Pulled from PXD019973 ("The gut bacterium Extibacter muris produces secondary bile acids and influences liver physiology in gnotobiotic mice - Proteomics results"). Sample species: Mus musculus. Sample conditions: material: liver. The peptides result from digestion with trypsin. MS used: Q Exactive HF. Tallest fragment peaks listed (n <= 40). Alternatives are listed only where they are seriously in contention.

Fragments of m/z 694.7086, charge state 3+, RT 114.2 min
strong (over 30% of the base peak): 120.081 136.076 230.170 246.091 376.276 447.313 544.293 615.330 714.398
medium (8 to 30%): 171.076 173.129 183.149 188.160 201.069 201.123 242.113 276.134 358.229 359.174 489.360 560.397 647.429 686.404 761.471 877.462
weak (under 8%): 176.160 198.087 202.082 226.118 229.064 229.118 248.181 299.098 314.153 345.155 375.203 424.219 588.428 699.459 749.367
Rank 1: MNLFQSITSALDNSLAK(+229.16) [90%]
Intensity explained: 59%
Bond coverage: 7 of 16
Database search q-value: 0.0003
Protein: 2-oxoisovalerate dehydrogenase subunit beta, mitochondrial (Bckdhb, Q6P3A8)
Taxon: Mus musculus
Observed mass: 2081.104 Da
Residues whose order the peaks leave open: M1-N2, F4-D12
Fragment matches: 447.31 y(2) | 376.28 y(1) | 120.08 immonium F | 246.09 b(2) | 230.17 whole tag | 560.40 y(3) | 359.17 b(3) | 173.13 SI-CO internal | 647.43 y(4) | 276.13 FQ internal | 201.12 SI internal | 761.47 y(5) | 229.06 b(2)-NH3 | 229.12 LD internal | 202.08 NS internal | 375.20 NLF internal